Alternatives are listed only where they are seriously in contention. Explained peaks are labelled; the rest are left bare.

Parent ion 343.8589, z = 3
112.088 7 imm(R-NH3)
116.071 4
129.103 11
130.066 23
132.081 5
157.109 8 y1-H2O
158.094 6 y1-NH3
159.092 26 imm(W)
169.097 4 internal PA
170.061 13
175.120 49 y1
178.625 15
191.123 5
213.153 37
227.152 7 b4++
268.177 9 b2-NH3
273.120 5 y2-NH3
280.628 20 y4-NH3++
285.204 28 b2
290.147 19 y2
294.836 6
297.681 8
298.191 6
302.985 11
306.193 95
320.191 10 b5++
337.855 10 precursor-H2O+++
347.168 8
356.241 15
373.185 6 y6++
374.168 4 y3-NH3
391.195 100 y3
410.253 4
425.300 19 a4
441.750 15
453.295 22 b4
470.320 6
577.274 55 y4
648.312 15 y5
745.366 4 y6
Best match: RKPAWTDR - 0.99
PTMs: none
Elemental formula: C45H72N16O12
Calculated monoisotopic mass: 1028.5516 Da
Precursor mass error: +3.2 ppm
Intensity explained: 60%
Order not fixed by the main ion series: R1-K2

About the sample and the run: The biological source of the sample is Homo sapiens. Protein cleavage by trypsin. Precursors were fragmented using HCD.